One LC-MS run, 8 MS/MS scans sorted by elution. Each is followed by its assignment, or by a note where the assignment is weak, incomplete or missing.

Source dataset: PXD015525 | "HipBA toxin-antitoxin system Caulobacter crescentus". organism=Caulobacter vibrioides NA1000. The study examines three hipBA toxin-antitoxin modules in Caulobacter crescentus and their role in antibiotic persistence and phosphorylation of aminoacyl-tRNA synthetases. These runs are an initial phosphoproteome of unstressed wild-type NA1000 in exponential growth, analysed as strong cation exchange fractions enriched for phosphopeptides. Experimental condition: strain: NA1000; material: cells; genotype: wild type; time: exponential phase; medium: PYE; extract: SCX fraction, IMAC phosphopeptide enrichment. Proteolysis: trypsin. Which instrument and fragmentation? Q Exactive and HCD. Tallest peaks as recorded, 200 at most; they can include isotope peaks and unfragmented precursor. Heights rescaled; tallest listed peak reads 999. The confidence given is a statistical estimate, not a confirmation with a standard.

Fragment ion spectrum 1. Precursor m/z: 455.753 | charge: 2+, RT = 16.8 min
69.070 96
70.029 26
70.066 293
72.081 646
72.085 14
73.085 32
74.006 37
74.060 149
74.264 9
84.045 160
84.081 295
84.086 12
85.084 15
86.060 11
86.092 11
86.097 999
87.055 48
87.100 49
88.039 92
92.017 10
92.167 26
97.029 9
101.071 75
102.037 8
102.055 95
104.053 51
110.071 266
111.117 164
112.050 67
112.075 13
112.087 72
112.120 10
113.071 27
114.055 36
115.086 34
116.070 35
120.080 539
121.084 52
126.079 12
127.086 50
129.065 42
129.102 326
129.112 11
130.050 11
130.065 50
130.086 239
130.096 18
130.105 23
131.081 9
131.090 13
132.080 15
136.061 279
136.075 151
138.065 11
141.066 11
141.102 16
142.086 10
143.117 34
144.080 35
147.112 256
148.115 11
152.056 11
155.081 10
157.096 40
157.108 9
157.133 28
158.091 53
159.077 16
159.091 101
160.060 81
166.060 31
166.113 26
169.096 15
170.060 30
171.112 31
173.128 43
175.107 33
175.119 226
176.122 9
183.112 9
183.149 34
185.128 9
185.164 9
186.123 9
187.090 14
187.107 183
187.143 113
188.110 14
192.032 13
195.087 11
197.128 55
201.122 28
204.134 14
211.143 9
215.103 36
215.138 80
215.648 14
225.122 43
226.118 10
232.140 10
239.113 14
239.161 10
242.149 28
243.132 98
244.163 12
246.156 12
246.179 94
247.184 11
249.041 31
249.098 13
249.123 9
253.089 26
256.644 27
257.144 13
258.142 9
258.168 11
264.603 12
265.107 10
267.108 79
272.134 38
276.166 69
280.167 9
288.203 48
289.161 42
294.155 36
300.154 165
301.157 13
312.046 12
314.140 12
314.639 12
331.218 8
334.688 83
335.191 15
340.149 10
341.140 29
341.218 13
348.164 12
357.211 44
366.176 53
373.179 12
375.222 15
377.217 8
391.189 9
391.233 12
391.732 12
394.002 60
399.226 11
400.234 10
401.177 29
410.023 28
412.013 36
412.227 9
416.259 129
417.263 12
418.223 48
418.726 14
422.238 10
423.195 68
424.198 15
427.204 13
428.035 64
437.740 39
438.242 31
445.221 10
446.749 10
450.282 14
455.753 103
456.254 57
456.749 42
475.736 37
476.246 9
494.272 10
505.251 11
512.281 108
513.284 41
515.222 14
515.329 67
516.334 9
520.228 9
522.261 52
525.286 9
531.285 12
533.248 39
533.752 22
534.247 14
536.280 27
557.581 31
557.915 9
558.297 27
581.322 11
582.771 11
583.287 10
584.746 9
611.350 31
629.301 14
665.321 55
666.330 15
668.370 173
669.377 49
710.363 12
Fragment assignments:
| m/z | ion |
|---|---|
| 72.08 | immonium V |
| 73.09 | immonium V iso1 |
| 74.06 | immonium T |
| 84.05 | immonium E-H2O |
| 84.08 | immonium K-NH3 |
| 85.08 | immonium K-NH3 iso1 |
| 86.10 | immonium L/I |
| 87.10 | immonium L/I iso1 |
| 102.06 | a1 |
| 110.07 | immonium H |
| 129.10 | y1-H2O |
| 130.05 | b1 |
| 130.09 | y1-NH3 |
| 147.11 | y1 |
| 148.12 | y1 iso1 |
| 215.14 | a2 |
| 225.12 | b2-H2O |
| 243.13 | b2 |
| 246.18 | y2 |
| 247.18 | y2 iso1 |
| 256.64 | y4^2 |
| 257.14 | y4^2 iso1 |
| 294.16 | internal GVH |
| 300.15 | b3 |
| 301.16 | b3 iso1 |
| 334.69 | y6^2 |
| 335.19 | y6^2 iso1 |
| 348.16 | internal VHE-H2O |
| 357.21 | y3-H2O |
| 366.18 | internal VHE |
| 375.22 | y3 |
| 391.23 | y7^2 |
| 391.73 | y7^2 iso1 |
| 399.23 | b4 |
| 423.20 | internal GVHE |
| 424.20 | internal GVHE iso1 |
| 446.75 | precursor-H2O^2 |
| 455.75 | precursor^2 |
| 456.25 | precursor^2 iso1 |
| 494.27 | y4-H2O |
| 512.28 | y4 |
| 513.28 | y4 iso1 |
| 536.28 | b5 |
| 611.35 | y5 |
| 665.32 | b6 |
| 666.33 | b6 iso1 |
| 668.37 | y6 |
| 669.38 | y6 iso1 |
Rank 1: [+27.9949]-TLGVHEVK
Match probability: 0.85
Close rivals: other (0.15)
Backbone bonds with an ion: 7 of 7

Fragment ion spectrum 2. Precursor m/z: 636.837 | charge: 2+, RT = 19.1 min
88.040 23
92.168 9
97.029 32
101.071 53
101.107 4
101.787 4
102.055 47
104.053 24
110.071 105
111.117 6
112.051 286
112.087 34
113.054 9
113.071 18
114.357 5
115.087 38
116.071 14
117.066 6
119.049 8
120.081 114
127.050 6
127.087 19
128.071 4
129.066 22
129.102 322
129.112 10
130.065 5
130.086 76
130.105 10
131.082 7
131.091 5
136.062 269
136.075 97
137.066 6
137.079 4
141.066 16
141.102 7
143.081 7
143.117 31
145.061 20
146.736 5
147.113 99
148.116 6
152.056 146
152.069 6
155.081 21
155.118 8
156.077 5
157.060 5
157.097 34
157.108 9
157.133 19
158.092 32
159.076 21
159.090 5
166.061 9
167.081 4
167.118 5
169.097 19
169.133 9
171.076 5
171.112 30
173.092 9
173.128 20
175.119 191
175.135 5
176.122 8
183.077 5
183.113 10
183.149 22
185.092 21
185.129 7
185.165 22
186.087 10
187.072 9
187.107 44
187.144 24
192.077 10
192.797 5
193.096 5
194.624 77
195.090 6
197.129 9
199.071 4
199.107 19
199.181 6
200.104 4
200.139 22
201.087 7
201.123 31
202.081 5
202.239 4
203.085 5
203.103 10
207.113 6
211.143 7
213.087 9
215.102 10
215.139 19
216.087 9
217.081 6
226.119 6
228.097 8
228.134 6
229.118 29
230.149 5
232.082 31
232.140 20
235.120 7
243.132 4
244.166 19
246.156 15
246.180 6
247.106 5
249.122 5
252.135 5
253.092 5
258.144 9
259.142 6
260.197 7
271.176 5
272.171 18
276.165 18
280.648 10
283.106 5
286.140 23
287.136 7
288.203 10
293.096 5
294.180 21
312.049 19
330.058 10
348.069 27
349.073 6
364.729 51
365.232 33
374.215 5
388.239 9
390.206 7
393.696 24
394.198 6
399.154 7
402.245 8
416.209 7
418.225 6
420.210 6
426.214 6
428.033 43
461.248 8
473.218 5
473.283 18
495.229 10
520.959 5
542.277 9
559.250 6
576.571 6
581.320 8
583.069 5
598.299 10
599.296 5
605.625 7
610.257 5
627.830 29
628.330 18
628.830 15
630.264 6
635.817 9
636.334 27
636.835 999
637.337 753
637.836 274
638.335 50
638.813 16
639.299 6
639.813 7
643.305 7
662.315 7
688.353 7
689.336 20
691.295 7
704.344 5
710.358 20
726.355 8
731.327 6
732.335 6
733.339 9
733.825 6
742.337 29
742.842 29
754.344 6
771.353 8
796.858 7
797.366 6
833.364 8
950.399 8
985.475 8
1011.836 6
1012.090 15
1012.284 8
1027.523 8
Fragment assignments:
| m/z | ion |
|---|---|
| 88.04 | a1 |
| 112.09 | immonium R-NH3 |
| 129.11 | immonium R |
| 157.11 | y1-H2O |
| 158.09 | y1-NH3 |
| 175.12 | y1 |
| 176.12 | y1 iso1 |
| 201.12 | a2 |
| 229.12 | b2 |
| 258.14 | a3 |
| 271.18 | y2-NH3 |
| 286.14 | b3 |
| 288.20 | y2 |
| 364.73 | y6^2 |
| 365.23 | y6^2 iso1 |
| 402.25 | y3 |
| 473.28 | y4 |
| 627.83 | precursor-H2O^2 |
| 628.33 | precursor-H2O^2 iso1 |
| 628.83 | precursor-H2O^2 iso2 |
| 636.84 | precursor^2 |
| 637.34 | precursor^2 iso1 |
| 637.84 | precursor^2 iso2 |
| 638.34 | precursor^2 iso3 |
| 985.48 | b10 |
| 1027.52 | y10-NH3 |
Rank 1: [+27.9949]-SLGSGDRVANLR
Match probability: 0.35
Close rivals: other (0.65)

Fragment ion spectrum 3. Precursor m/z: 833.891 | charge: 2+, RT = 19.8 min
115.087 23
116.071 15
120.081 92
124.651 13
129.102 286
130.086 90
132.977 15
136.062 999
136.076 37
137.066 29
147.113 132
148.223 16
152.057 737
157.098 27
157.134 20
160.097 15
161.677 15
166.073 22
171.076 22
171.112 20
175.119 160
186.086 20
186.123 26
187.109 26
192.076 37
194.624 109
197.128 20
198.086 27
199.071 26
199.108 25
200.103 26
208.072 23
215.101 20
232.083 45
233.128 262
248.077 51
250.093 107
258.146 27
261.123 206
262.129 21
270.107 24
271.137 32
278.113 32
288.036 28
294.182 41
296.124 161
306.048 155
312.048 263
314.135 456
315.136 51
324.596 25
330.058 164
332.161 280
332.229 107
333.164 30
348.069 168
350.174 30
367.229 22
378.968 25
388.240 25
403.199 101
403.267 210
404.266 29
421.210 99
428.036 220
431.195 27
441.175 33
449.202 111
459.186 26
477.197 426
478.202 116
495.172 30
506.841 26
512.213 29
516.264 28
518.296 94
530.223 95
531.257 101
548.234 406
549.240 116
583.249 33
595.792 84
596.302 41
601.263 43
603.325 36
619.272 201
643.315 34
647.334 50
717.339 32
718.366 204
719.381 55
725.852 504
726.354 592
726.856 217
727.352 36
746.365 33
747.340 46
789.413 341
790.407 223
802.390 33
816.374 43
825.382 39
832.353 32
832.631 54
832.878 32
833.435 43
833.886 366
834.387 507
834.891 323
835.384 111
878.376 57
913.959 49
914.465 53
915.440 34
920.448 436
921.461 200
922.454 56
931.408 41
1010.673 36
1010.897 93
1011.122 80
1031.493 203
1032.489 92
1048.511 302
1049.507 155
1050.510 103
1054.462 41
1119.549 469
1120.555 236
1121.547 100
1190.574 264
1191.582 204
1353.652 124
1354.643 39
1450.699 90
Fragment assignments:
| m/z | ion |
|---|---|
| 129.10 | y1-H2O |
| 130.09 | y1-NH3 |
| 136.08 | immonium Y |
| 147.11 | y1 |
| 171.11 | internal TP-CO |
| 186.12 | internal GK |
| 199.07 | b2-H2O |
| 199.11 | internal TP |
| 200.10 | internal AQ |
| 233.13 | internal PY-CO |
| 261.12 | internal PY |
| 262.13 | internal PY iso1 |
| 296.12 | b3-H2O |
| 314.14 | b3 |
| 315.14 | b3 iso1 |
| 332.16 | internal PYA |
| 332.23 | y3 |
| 333.16 | internal PYA iso1 |
| 403.20 | internal PYAA |
| 403.27 | y4 |
| 404.27 | y4 iso1 |
| 449.20 | a4 |
| 459.19 | b4-H2O |
| 477.20 | b4 |
| 478.20 | b4 iso1 |
| 518.30 | y5 |
| 530.22 | b5-H2O |
| 531.26 | internal PYAAQ |
| 548.23 | b5 |
| 549.24 | b5 iso1 |
| 595.79 | y12^2 |
| 601.26 | b6-H2O |
| 619.27 | b6 |
| 647.33 | y6 |
| 717.34 | y14-NH3^2 |
| 718.37 | y7 |
| 725.85 | y14^2 |
| 726.35 | y14^2 iso1 |
| 726.86 | y14^2 iso2 |
| 727.35 | y14^2 iso3 |
| 747.34 | b7 |
| 789.41 | y8 |
| 825.38 | precursor-NH3^2 |
| 833.89 | precursor^2 |
| 834.39 | precursor^2 iso1 |
| 834.89 | precursor^2 iso2 |
| 878.38 | b8 |
| 920.45 | y9 |
| 931.41 | b9-H2O |
| 1031.49 | y10-NH3 |
| 1032.49 | y10-NH3 iso1 |
| 1048.51 | y10 |
| 1049.51 | y10 iso1 |
| 1050.51 | y10 iso2 |
| 1119.55 | y11 |
| 1120.56 | y11 iso1 |
| 1190.57 | y12 |
| 1191.58 | y12 iso1 |
| 1353.65 | y13 |
| 1450.70 | y14 |
Rank 1: [+27.9949]-STPYAAQMAAEDAGKK
Match probability: 0.90
Close rivals: n/a
Backbone bonds with an ion: 13 of 15

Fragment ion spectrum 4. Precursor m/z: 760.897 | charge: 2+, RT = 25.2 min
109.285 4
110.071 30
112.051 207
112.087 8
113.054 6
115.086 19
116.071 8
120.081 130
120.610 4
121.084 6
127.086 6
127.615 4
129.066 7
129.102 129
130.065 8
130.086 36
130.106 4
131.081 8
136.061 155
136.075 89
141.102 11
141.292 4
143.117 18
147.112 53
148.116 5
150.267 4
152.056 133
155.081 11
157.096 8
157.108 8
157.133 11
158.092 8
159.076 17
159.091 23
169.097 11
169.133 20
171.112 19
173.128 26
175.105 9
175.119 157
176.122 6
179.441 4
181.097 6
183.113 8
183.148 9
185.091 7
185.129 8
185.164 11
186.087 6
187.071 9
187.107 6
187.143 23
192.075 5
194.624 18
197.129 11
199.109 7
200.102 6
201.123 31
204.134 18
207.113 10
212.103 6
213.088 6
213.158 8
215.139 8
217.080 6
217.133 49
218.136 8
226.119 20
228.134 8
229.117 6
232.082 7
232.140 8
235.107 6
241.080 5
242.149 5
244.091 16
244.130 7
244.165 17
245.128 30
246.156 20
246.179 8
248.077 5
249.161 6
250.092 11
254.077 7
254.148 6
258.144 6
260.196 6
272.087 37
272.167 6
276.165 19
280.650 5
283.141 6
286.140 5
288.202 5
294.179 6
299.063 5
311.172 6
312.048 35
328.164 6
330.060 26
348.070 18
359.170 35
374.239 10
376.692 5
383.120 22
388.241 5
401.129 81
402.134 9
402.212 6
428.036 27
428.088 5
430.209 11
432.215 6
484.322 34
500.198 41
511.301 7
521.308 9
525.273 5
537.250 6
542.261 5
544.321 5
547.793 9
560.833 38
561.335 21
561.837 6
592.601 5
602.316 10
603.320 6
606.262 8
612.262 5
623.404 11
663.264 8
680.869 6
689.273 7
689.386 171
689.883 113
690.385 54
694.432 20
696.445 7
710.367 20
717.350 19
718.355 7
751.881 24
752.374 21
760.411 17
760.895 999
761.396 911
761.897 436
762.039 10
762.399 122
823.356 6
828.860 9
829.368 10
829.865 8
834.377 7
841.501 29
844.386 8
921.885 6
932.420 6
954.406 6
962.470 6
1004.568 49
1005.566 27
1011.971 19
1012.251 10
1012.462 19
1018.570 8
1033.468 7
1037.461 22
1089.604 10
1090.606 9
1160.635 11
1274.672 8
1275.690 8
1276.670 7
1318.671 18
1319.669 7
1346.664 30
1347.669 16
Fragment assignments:
| m/z | ion |
|---|---|
| 112.09 | immonium R-NH3 |
| 120.08 | immonium F |
| 121.08 | immonium F iso1 |
| 136.08 | immonium Y |
| 157.11 | y1-H2O |
| 158.09 | y1-NH3 |
| 175.12 | y1 |
| 176.12 | y1 iso1 |
| 244.09 | a2 |
| 254.08 | b2-H2O |
| 272.09 | b2 |
| 288.20 | y2 |
| 383.12 | b3-H2O |
| 401.13 | b3 |
| 402.13 | b3 iso1 |
| 484.32 | y4 |
| 500.20 | b4 |
| 511.30 | y8^2 |
| 560.83 | y9^2 |
| 561.34 | y9^2 iso1 |
| 561.84 | y9^2 iso2 |
| 623.40 | y5-NH3 |
| 663.26 | b5 |
| 680.87 | y11-NH3^2 |
| 689.39 | y11^2 |
| 689.88 | y11^2 iso1 |
| 690.39 | y11^2 iso2 |
| 694.43 | y6-NH3 |
| 751.88 | precursor-H2O^2 |
| 752.37 | precursor-NH3^2 |
| 760.90 | precursor^2 |
| 761.40 | precursor^2 iso1 |
| 761.90 | precursor^2 iso2 |
| 762.40 | precursor^2 iso3 |
| 841.50 | y7-NH3 |
| 1004.57 | y8-NH3 |
| 1005.57 | y8-NH3 iso1 |
| 1037.46 | b8 |
| 1318.67 | a11 |
| 1319.67 | a11 iso1 |
| 1346.66 | b11 |
| 1347.67 | b11 iso1 |
Rank 1: [+27.9949]-DQEVYFARPVLR
Match probability: 0.85
Close rivals: other (0.15)
Backbone bonds with an ion: 8 of 11

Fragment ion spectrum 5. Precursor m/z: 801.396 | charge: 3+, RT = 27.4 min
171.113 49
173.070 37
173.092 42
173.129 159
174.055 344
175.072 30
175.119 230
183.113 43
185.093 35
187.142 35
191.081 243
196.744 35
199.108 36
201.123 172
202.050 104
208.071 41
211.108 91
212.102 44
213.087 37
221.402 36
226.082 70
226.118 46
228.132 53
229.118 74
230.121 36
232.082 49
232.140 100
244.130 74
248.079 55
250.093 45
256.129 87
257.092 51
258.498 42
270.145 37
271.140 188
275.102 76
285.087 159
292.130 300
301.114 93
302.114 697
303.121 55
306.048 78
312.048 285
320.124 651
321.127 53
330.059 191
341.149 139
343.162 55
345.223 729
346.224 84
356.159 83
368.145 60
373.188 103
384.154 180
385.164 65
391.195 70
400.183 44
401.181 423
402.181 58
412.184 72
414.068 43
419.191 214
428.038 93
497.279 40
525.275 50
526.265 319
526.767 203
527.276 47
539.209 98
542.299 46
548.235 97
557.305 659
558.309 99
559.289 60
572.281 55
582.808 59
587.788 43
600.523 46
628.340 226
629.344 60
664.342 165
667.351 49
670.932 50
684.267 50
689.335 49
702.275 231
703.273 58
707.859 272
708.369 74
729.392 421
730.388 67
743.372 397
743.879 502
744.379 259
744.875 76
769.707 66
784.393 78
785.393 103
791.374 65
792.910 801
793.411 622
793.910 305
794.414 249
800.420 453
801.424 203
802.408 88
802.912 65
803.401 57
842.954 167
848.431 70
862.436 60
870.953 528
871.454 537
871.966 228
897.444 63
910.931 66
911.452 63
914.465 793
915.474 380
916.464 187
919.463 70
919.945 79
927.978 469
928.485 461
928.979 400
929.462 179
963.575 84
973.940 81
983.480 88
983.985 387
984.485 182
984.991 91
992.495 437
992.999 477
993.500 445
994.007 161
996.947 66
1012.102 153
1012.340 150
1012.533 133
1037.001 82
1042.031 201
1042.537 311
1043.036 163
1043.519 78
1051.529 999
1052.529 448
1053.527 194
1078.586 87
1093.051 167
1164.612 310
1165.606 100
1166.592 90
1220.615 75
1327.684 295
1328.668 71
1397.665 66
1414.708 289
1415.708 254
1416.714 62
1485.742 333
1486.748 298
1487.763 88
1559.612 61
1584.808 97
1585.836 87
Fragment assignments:
| m/z | ion |
|---|---|
| 171.11 | internal VA |
| 173.09 | internal AT |
| 173.13 | internal TV-CO |
| 175.12 | y1 |
| 183.11 | internal TV-H2O |
| 185.09 | internal PD-CO |
| 191.08 | a1 |
| 201.12 | internal TV |
| 211.11 | internal VE-H2O |
| 213.09 | internal PD |
| 226.12 | internal ATA-H2O |
| 229.12 | internal VE |
| 232.14 | y2 |
| 244.13 | internal ATA |
| 270.15 | internal TAP |
| 271.14 | internal NGV |
| 292.13 | a2 |
| 301.11 | internal ENG |
| 302.11 | b2-H2O |
| 320.12 | b2 |
| 321.13 | b2 iso1 |
| 343.16 | internal VEN |
| 345.22 | y3 |
| 346.22 | y3 iso1 |
| 391.20 | a3 |
| 400.18 | internal VENG |
| 401.18 | b3-H2O |
| 402.18 | b3-H2O iso1 |
| 419.19 | b3 |
| 526.27 | y10^2 |
| 526.77 | y10^2 iso1 |
| 548.24 | b4 |
| 557.31 | y5 |
| 558.31 | y5 iso1 |
| 582.81 | y11^2 |
| 628.34 | y6 |
| 629.34 | y6 iso1 |
| 664.34 | y12^2 |
| 702.28 | b6-NH3 |
| 703.27 | b6-NH3 iso1 |
| 707.86 | y13^2 |
| 729.39 | y7 |
| 743.37 | y14^2 |
| 743.88 | y14^2 iso1 |
| 744.38 | y14^2 iso2 |
| 744.88 | y14^2 iso3 |
| 784.39 | y15-NH3^2 |
| 792.91 | y15^2 |
| 793.41 | y15^2 iso1 |
| 793.91 | y15^2 iso2 |
| 794.41 | y15^2 iso3 |
| 862.44 | y17-NH3^2 |
| 870.95 | y17^2 |
| 871.45 | y17^2 iso1 |
| 897.44 | y9-NH3 |
| 914.47 | y9 |
| 915.47 | y9 iso1 |
| 919.46 | y18-NH3^2 |
| 927.98 | y18^2 |
| 928.49 | y18^2 iso1 |
| 928.98 | y18^2 iso2 |
| 983.99 | y19-NH3^2 |
| 984.49 | y19-NH3^2 iso1 |
| 984.99 | y19-NH3^2 iso2 |
| 992.50 | y19^2 |
| 993.00 | y19^2 iso1 |
| 993.50 | y19^2 iso2 |
| 994.01 | y19^2 iso3 |
| 1042.03 | y20^2 |
| 1042.54 | y20^2 iso1 |
| 1043.04 | y20^2 iso2 |
| 1051.53 | y10 |
| 1052.53 | y10 iso1 |
| 1053.53 | y10 iso2 |
| 1164.61 | y11 |
| 1165.61 | y11 iso1 |
| 1327.68 | y12 |
| 1397.67 | y13-NH3 |
| 1414.71 | y13 |
| 1415.71 | y13 iso1 |
| 1416.71 | y13 iso2 |
| 1485.74 | y14 |
| 1486.75 | y14 iso1 |
| 1487.76 | y14 iso2 |
| 1584.81 | y15 |
Rank 1: W[+31.9898]TVENGVVASYIHNATAPDLGR
Match probability: 0.90
Close rivals: n/a
Backbone bonds with an ion: 17 of 21

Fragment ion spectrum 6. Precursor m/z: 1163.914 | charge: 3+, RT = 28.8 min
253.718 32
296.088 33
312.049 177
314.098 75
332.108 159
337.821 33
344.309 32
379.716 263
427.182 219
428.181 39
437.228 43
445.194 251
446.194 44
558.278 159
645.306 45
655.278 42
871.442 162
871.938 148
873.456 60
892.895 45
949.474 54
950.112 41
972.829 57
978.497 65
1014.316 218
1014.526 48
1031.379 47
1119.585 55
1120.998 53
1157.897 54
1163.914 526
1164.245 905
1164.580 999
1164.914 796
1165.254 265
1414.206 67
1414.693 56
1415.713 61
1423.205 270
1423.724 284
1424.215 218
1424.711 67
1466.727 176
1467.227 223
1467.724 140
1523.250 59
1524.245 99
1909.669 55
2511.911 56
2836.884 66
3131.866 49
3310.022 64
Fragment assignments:
| m/z | ion |
|---|---|
| 314.10 | b3-H2O |
| 332.11 | b3 |
| 379.72 | y6^2 |
| 427.18 | b4-H2O |
| 428.18 | b4-H2O iso1 |
| 437.23 | y7^2 |
| 445.19 | b4 |
| 446.19 | b4 iso1 |
| 558.28 | b5 |
| 645.31 | b6 |
| 871.44 | y15^2 |
| 871.94 | y15^2 iso1 |
| 873.46 | y7 |
| 1157.90 | precursor-H2O^3 |
| 1163.91 | precursor^3 |
| 1164.25 | precursor^3 iso1 |
| 1164.58 | precursor^3 iso2 |
| 1164.91 | precursor^3 iso3 |
| 1414.21 | b26-H2O^2 |
| 1423.21 | b26^2 |
| 1466.73 | y26^2 |
| 1467.23 | y26^2 iso1 |
| 1467.72 | y26^2 iso2 |
| 1523.25 | y27^2 |
Rank 1: [+27.9949]-TDSLLSPYTSNIVTLDANNNIARDDIREGQR
Match probability: 0.40
Close rivals: other (0.60)

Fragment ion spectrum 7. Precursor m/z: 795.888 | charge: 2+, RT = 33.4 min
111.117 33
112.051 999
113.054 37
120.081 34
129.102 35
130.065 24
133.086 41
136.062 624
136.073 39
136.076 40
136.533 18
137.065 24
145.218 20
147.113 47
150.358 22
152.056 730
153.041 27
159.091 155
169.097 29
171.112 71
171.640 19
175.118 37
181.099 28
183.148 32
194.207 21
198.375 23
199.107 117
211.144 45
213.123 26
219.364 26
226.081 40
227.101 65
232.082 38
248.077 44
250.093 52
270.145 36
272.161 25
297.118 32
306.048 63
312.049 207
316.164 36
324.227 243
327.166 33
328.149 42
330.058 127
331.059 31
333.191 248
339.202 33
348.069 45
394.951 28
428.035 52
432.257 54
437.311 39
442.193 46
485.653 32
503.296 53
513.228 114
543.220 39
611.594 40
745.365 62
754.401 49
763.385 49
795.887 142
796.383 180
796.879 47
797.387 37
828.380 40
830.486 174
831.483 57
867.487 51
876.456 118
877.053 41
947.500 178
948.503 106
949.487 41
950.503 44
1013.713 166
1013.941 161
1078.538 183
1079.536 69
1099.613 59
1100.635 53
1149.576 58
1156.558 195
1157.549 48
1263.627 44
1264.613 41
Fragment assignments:
| m/z | ion |
|---|---|
| 129.10 | y1-H2O |
| 147.11 | y1 |
| 159.09 | immonium W |
| 171.11 | a2 |
| 181.10 | b2-H2O |
| 199.11 | b2 |
| 316.16 | y2-NH3 |
| 328.15 | b3 |
| 333.19 | y2 |
| 432.26 | y3 |
| 442.19 | b4 |
| 503.30 | y4 |
| 513.23 | b5 |
| 543.22 | internal PENAM |
| 745.37 | y13^2 |
| 763.39 | y6 |
| 795.89 | precursor^2 |
| 796.38 | precursor^2 iso1 |
| 796.88 | precursor^2 iso2 |
| 797.39 | precursor^2 iso3 |
| 876.46 | y7 |
| 947.50 | y8 |
| 948.50 | y8 iso1 |
| 1078.54 | y9 |
| 1079.54 | y9 iso1 |
| 1149.58 | y10 |
| 1263.63 | y11 |
Rank 1: TPENAMALMEAVWK
Match probability: 0.99
Close rivals: n/a
Backbone bonds with an ion: 12 of 13

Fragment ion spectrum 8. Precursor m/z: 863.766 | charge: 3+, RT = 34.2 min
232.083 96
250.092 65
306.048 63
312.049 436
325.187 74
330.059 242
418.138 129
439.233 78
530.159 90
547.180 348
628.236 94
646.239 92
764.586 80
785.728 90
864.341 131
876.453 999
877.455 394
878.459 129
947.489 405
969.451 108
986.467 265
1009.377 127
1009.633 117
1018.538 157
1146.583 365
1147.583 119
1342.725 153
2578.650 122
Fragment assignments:
| m/z | ion |
|---|---|
| 325.19 | internal PVQ |
| 418.14 | b3 |
| 530.16 | b4-NH3 |
| 547.18 | b4 |
| 628.24 | b5-H2O |
| 646.24 | b5 |
| 876.45 | y7 |
| 877.46 | y7 iso1 |
| 878.46 | y7 iso2 |
| 947.49 | y8 |
| 969.45 | b8-NH3 |
| 986.47 | b8 |
| 1018.54 | y9 |
| 1146.58 | y10 |
| 1147.58 | y10 iso1 |
| 1342.73 | y12 |
Rank 1: [+27.9949]-M[+15.9949]NQEVLNIFNPVQAAPTFDQIR
Match probability: 0.35
Close rivals: other (0.65)